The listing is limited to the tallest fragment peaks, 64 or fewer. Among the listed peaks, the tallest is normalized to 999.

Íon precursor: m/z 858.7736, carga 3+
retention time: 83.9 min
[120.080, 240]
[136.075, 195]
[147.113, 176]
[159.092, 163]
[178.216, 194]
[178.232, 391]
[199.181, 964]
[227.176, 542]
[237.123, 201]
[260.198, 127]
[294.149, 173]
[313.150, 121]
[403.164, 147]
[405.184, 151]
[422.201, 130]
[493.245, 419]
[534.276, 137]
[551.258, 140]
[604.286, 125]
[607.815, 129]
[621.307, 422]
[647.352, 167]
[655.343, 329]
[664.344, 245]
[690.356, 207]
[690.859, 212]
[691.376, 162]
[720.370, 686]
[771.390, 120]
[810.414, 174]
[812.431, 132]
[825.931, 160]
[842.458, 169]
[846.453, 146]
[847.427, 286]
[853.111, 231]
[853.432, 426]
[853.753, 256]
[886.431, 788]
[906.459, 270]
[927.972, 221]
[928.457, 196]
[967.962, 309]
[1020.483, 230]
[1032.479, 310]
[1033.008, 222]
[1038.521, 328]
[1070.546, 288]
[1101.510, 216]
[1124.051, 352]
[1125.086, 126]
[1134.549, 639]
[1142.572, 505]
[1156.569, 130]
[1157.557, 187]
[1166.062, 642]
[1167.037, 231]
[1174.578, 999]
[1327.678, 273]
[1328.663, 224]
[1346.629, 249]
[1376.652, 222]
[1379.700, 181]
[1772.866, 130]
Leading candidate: ILTGNSRVDLQ[+0.9840]EINNWVQAQM[+15.9949]K
Match probability: 0.55
Other candidates: ILTGN[+0.9840]SRVDLQEINNWVQAQM[+15.9949]K (prob. 0.30)
Too few site-determining ions to place the modification firmly.
Organism: Bos taurus
Observed mass: 2573.299 Da
Peak identities, assuming the first: y1 at 147.113 | immonium W at 159.092 | a2 at 199.181 | b2 at 227.176 | y2 at 294.149 | y3-NH3 at 405.184 | y3 at 422.201 | y4 at 493.245 | y5-NH3 at 604.286 | y5 at 621.307 | b12-H2O^2 at 655.343 | b12^2 at 664.344 | y6 at 720.370 | b15-H2O^2 at 825.931 | y7-CH4SO at 842.458 | p-NH3^3 at 853.111 | y7 at 906.459 | b16^2 at 927.972 | y8 at 1020.483 | b18-NH3^2 at 1033.008 | y17^2 at 1038.521 | y9-CH4SO at 1070.546 | y19^2 at 1124.051 | y9 at 1134.549 | y20-CH4SO^2 at 1142.572 | y20-NH3^2 at 1166.062 | y20^2 at 1174.578 | b12 at 1327.678 | y11 at 1376.652

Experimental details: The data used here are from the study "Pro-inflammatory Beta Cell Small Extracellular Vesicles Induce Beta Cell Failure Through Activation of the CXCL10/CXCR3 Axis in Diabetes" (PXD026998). organism=Mus musculus. The sample: strain: MIN6; material: small extracellular vesicles from beta cells; treatment: pro-inflammatory cytokines. The protease here was trypsin. MS2 spectra: HCD, acquired on Orbitrap Fusion Lumos.